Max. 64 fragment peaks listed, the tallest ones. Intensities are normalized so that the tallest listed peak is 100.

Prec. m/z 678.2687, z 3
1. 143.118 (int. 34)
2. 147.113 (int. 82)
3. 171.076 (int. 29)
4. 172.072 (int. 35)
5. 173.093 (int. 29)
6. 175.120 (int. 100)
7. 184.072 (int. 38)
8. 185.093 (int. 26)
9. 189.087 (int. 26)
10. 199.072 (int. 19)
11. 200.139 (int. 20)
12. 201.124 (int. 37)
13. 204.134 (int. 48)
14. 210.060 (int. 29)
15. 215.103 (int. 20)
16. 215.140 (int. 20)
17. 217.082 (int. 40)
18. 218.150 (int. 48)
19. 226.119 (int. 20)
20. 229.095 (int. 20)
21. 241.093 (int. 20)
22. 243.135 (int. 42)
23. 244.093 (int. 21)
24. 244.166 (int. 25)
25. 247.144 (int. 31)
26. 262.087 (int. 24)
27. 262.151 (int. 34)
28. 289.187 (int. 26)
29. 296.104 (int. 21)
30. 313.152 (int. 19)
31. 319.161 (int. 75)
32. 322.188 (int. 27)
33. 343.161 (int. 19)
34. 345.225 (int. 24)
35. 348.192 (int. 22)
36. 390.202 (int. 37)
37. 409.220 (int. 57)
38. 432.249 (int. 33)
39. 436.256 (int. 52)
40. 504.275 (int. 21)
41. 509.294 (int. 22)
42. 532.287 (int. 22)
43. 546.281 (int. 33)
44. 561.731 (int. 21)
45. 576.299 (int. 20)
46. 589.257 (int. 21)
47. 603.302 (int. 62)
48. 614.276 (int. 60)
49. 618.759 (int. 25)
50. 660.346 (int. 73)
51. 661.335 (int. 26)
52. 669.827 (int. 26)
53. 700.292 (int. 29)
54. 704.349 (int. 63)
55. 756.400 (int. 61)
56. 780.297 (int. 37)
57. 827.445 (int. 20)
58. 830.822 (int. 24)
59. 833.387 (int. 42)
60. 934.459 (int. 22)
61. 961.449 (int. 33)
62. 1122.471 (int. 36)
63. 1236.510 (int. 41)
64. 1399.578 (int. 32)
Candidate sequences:
1. GGGGGSTC(+57.02)YN(+0.98)C(+57.02)QETGHFSR (tentative, 55%)
2. GGGGGSTC(+57.02)YNC(+57.02)Q(+0.98)ETGHFSR (tentative, 45%)
Precursor neutral mass: 2031.784 Da
Annotated peaks, assuming the first:
y1: 175.120
y2: 262.151
y3: 409.220
y4: 546.281
y5: 603.302
y6: 704.349
y7: 833.387
y8: 961.449
y10: 1236.510
y10^2: 618.759
y11: 1399.578
y11^2: 700.292
y12^2: 780.297
y13^2: 830.822
b3: 172.072
b4: 229.095

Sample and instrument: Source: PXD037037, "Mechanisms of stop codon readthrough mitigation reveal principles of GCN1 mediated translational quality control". The study covers Caenorhabditis elegans and Homo sapiens. Cleavage enzyme: trypsin. Fragmentation by HCD; spectra measured on Q Exactive HF.